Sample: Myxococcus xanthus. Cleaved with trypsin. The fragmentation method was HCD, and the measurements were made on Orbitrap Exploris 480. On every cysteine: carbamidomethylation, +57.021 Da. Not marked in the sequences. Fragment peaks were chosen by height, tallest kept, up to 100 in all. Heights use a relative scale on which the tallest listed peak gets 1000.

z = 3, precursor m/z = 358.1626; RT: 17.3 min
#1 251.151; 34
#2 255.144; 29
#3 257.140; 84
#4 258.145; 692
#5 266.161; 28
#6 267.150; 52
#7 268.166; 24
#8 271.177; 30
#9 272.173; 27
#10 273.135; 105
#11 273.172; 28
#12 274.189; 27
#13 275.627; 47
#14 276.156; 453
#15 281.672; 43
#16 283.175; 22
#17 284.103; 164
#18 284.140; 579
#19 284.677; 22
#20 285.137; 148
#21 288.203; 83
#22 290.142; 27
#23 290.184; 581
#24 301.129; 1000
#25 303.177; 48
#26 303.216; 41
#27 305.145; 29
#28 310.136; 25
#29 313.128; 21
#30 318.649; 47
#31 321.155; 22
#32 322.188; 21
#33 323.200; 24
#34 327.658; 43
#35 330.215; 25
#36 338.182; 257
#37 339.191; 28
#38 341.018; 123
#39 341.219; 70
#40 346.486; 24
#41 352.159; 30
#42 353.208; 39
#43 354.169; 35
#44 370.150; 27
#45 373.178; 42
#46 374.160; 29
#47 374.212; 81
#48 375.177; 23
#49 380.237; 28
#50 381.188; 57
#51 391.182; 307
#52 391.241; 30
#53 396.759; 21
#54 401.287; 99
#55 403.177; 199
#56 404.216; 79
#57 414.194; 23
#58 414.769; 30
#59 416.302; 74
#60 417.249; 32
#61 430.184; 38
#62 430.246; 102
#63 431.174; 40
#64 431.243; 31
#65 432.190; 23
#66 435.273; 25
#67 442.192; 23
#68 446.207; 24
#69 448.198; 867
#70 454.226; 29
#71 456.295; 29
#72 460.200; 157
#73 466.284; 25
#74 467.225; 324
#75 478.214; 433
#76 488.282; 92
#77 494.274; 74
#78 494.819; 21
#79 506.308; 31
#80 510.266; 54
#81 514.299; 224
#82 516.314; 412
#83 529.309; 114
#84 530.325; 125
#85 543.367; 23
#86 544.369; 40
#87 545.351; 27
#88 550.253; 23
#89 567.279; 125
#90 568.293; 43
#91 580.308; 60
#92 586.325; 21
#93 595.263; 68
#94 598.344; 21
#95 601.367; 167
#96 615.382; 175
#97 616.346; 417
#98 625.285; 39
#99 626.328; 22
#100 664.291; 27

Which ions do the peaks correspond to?
mz,ion
276.156,y2
391.182,y3
478.214,y4
625.285,y5
301.129,b2
448.198,b3
595.263,b4
258.145,y2-H2O
374.160,y3-NH3
460.200,y4-H2O
446.207,y7-H2O^2
430.184,b3-H2O
664.291,b5-H2O
273.135,a2
352.159,p-H2O^3

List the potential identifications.
* YHFFSDEK (near certain)
Probably co-isolated: HKDLLEYR (3+), giving b2 266.161, y2 338.182, b3 381.188, y3 467.225, b4 494.274, y4 580.308